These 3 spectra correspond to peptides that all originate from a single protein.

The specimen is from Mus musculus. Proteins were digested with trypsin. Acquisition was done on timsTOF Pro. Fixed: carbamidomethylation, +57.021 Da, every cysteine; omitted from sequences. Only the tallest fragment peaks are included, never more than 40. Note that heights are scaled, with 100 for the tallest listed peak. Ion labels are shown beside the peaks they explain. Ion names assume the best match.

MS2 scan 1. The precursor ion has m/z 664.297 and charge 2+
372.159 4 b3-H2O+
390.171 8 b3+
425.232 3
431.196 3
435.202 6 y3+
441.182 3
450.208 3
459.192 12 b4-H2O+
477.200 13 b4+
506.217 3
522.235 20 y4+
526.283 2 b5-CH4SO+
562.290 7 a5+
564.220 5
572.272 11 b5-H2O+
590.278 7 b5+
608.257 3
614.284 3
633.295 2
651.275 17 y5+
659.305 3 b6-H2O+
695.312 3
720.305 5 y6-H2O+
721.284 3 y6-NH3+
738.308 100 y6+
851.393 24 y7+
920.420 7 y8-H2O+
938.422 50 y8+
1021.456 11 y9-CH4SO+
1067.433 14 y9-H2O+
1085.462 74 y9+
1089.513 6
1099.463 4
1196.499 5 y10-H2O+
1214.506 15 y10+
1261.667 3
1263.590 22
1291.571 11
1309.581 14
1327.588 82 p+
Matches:
1. LEM[+15.9949]SISESCQK - very high, 99%

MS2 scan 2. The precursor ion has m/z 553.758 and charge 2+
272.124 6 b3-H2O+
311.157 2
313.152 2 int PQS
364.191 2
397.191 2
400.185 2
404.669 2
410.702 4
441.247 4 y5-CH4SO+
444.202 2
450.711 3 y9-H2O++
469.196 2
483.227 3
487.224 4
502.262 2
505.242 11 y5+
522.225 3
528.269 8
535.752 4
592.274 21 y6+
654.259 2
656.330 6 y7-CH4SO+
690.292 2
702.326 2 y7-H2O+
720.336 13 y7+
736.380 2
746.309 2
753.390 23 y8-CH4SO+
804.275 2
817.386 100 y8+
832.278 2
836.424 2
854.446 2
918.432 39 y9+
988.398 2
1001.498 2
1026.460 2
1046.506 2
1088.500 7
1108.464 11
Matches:
1. STTPQSPM[+15.9949]GGK - very high, 99%

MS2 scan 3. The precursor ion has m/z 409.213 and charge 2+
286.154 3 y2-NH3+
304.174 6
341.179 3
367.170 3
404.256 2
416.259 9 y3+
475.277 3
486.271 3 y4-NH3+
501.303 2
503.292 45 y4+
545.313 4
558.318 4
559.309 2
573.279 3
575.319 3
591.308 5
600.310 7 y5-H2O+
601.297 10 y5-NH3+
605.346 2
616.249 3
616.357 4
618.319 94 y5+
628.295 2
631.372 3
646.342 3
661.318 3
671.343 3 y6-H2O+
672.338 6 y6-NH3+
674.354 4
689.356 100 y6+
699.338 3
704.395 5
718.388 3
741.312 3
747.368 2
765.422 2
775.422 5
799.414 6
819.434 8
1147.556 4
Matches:
1. GAADSLQR - very high, 99%

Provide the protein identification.
Transmembrane protein 132B (Tmem132b, F7BAB2).

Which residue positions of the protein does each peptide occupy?
GAADSLQR (26-33), LEMSISESCQK (764-774), STTPQSPMGGK (850-860).

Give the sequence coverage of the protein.
They cover 30 of 1078 residues (3%).